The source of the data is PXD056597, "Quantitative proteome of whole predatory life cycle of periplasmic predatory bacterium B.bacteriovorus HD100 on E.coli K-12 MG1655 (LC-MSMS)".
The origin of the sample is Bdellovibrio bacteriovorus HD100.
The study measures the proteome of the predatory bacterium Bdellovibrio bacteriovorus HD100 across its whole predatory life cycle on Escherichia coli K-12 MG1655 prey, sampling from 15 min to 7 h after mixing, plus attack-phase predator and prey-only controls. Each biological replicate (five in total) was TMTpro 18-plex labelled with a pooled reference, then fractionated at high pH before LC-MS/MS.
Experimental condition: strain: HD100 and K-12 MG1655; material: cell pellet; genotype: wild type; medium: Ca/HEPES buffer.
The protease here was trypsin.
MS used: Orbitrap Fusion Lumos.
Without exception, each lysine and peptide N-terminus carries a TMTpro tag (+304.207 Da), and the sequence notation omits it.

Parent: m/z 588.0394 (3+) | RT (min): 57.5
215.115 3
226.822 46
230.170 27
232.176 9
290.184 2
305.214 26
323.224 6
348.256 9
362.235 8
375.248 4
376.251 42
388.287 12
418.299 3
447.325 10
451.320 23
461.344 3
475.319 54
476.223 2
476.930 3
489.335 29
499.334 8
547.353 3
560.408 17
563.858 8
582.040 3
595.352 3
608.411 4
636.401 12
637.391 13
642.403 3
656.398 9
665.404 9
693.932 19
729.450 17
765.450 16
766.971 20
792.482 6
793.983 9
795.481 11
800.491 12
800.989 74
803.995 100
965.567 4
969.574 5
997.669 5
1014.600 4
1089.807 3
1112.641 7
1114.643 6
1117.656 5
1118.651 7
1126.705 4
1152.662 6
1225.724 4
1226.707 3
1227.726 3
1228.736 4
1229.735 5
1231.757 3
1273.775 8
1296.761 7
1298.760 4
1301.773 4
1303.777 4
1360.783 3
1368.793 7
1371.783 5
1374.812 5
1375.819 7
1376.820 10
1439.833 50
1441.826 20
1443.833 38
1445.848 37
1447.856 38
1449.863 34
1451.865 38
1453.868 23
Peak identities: 451.32 = y1 +K | 997.67 = y3 +NK | 499.33 = y3 2+ | 1126.71 = y4 +E | 563.86 = y4 2+ | 1273.78 = y5 +F | 637.39 = y5 2+ | 693.93 = y6 2+ +I | 376.25 = b1 +A | 489.34 = b2 +I | 636.40 = b3 +F | 765.45 = b4 +E | 656.40 = b6 2+ +NK | 348.26 = a1 | 461.34 = a2 | 608.41 = a3 | 582.04 = p-H2O 3+ | 305.21 = intact tag
First choice: AIFENKK (0.99)
Modifications: only the fixed ones
Molecular formula: C63[13C]21H139N13[15N]6O20
Theoretical neutral mass: 1761.0970 Da
Precursor mass error: -0.4 ppm
Matched intensity: 22%
Backbone bonds with an ion: 5 of 6
Neutral mass: 1761.096 Da
Order not fixed by the main ion series: N5-K6